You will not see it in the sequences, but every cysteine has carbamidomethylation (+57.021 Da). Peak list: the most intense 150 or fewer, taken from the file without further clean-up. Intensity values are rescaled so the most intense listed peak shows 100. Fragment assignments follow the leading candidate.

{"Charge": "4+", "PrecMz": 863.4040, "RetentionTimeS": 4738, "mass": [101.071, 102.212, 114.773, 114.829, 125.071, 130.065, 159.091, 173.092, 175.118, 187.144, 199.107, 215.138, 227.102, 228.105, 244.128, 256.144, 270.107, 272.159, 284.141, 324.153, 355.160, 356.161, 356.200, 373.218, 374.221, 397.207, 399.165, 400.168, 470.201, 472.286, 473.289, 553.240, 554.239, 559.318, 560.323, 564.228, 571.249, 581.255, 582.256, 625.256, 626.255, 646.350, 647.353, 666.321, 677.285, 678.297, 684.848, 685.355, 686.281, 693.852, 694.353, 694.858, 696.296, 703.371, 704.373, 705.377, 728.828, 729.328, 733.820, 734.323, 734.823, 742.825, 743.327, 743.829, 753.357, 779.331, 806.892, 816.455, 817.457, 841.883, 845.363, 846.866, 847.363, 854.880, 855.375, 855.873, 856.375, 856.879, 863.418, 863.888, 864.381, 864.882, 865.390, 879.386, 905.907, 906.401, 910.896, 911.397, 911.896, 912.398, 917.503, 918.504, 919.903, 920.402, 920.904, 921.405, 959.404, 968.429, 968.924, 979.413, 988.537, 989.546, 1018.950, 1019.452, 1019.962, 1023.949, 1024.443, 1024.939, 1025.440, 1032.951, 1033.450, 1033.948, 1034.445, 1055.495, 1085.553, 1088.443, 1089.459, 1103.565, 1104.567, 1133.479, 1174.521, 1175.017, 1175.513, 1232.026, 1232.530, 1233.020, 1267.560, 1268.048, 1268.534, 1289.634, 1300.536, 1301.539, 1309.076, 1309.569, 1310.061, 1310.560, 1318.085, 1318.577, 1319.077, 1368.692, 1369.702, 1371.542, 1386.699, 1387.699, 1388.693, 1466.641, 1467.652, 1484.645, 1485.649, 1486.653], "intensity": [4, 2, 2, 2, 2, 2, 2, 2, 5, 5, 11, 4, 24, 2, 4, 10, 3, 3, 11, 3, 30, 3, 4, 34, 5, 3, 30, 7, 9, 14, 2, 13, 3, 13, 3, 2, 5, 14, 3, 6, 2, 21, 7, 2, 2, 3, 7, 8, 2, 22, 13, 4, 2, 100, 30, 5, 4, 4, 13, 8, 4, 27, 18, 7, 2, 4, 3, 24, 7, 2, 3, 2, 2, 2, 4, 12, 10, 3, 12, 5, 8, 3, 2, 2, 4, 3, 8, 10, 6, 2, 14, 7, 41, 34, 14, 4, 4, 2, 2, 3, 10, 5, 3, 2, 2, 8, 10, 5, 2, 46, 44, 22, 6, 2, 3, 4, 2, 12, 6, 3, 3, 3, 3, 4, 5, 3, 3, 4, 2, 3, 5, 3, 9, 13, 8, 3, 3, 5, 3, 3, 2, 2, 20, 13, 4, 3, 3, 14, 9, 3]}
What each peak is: 101.071 -> Imm-Q, 159.091 -> Imm-W, 173.092 -> a2, 175.118 -> y1, 187.144 -> int(TL-CO), 199.107 -> int(PT), 215.138 -> int(TL), 227.102 -> int(EP), 228.105 -> int(EP) 13C, 244.128 -> int(KD), 256.144 -> int(PW-CO), 272.159 -> int(TLG), 284.141 -> int(PW), 324.153 -> int(PEP), 355.160 -> int(PEQ), 356.161 -> int(PEQ) 13C, 373.218 -> y3, 374.221 -> y3 13C, 397.207 -> int(PDAL), 399.165 -> int(PWD), 400.168 -> int(PWD) 13C, 470.201 -> int(PWDA), 472.286 -> y4, 473.289 -> y4 13C, 559.318 -> y5, 560.323 -> y5 13C, 571.249 -> int(PWDAT), 581.255 -> int(PEQPE), 582.256 -> int(PEQPE) 13C, 625.256 -> int(PEPWD), 626.255 -> int(PEPWD) 13C, 646.350 -> y6, 647.353 -> y6 13C, 677.285 -> b12-H2O^2, 684.848 -> y13-H2O^2, 685.355 -> y7-H2O, 686.281 -> b12^2, 693.852 -> y13^2, 694.353 -> y13^2 13C, 694.858 -> y13^2 13C2, 696.296 -> int(PEPWDA), 703.371 -> y7, 704.373 -> y7 13C, 705.377 -> y7 13C2, 733.820 -> b13-H2O^2, 734.323 -> b13-H2O^2 13C, 734.823 -> b13-H2O^2 13C2, 742.825 -> b13^2, 743.327 -> b13^2 13C, 743.829 -> b13^2 13C2, 806.892 -> y15^2, 816.455 -> y8, 817.457 -> y8 13C, 845.363 -> b22^3, 846.866 -> b15-H2O^2, 847.363 -> b15-H2O^2 13C, 855.873 -> b15^2, 856.375 -> b15^2 13C, 856.879 -> b15^2 13C2, 910.896 -> b16-H2O^2, 911.397 -> b16-NH3^2, 911.896 -> b16-NH3^2 13C, 912.398 -> b16-NH3^2 13C2, 917.503 -> y9, 918.504 -> y9 13C, 919.903 -> b16^2, 920.402 -> b16^2 13C, 920.904 -> b16^2 13C2, 921.405 -> b16^2 13C3, 959.404 -> b8, 968.429 -> b17^2, 968.924 -> b17^2 13C, 988.537 -> y10, 989.546 -> y10 13C, 1023.949 -> b18-H2O^2, 1024.443 -> b18-H2O^2 13C, 1024.939 -> b18-H2O^2 13C2, 1025.440 -> b18-H2O^2 13C3, 1032.951 -> b18^2, 1033.450 -> b18^2 13C, 1033.948 -> b18^2 13C2, 1034.445 -> b18^2 13C3, 1085.553 -> y11-H2O, 1088.443 -> b9, 1103.565 -> y11, 1104.567 -> y11 13C, 1174.521 -> b20^2, 1175.017 -> b20^2 13C, 1175.513 -> b20^2 13C2, 1232.026 -> b21^2, 1232.530 -> b21^2 13C, 1289.634 -> y12, 1300.536 -> b11, 1301.539 -> b11 13C, 1309.076 -> b23-H2O^2, 1309.569 -> b23-H2O^2 13C, 1310.061 -> b23-H2O^2 13C2, 1310.560 -> b23-H2O^2 13C3, 1368.692 -> y13-H2O, 1369.702 -> y13-H2O 13C, 1386.699 -> y13, 1387.699 -> y13 13C, 1388.693 -> y13 13C2, 1466.641 -> b13-H2O, 1467.652 -> b13-H2O 13C, 1484.645 -> b13, 1485.649 -> b13 13C, 1486.653 -> b13 13C2
Possible peptides:
1) EADEDRKDEPDALPEQPEPWDATLGSSVPTR	99%
Modifications: none; Precursor mass error: +0.3 ppm; Matched intensity: 88%; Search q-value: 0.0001; Neutral mass: 3449.587 Da; Residues the ladder does not order: E1-D8, P10-D11, P14-E15, P29-T30

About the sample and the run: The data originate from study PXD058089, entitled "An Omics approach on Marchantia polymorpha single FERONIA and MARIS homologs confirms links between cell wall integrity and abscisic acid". This one is from Marchantia polymorpha. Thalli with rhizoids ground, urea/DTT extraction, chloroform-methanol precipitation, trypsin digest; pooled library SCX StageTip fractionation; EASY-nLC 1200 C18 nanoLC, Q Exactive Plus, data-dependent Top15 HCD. Cleaved with trypsin. The fragmentation method was HCD, and the measurements were made on Q Exactive Plus.